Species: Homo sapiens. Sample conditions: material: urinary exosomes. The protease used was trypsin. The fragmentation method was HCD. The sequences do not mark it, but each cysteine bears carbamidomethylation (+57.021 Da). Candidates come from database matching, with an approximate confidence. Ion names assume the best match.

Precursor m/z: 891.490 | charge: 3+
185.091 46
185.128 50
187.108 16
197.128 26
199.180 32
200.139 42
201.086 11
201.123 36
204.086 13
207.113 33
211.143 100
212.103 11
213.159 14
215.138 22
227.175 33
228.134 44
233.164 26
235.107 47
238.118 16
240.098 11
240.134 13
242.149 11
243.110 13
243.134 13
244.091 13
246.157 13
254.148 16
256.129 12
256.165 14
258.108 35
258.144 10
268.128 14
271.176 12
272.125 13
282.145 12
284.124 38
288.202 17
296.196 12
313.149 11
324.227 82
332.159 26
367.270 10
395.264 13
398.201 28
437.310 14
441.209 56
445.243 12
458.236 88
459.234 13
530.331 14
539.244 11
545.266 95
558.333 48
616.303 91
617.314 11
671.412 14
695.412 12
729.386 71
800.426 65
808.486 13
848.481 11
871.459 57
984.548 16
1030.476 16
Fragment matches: a2 207.113, b2 235.107, internal ASP-H2O 238.118, internal LGS-H2O 240.134, internal ASP 256.129, internal LAA 256.165, internal LGS 258.144, internal PAD 284.124, internal PLL 324.227, b3 332.159, internal PLLL 437.310, y4-NH3 441.209, b4 445.243, y4 458.236, a5 530.331, y5 545.266, b5 558.333, y6 616.303, b6 671.412, y7 729.386, y8 800.426, y9 871.459, y10 984.548
Leading candidate: AYPLLLGSNIGTTTTALLAALASPADR via the M+1 peak
Chance of being right: 75%
Alternatives: AYPLLLGSN(deam)IGTTTTALLAALASPADR, 15%
Protein: Sodium-dependent phosphate transport protein 2C (SLC34A3, Q8N130)
Position in protein: 413-439
Species: Homo sapiens
Neutral mass: 2671.448 Da (M+1 peak)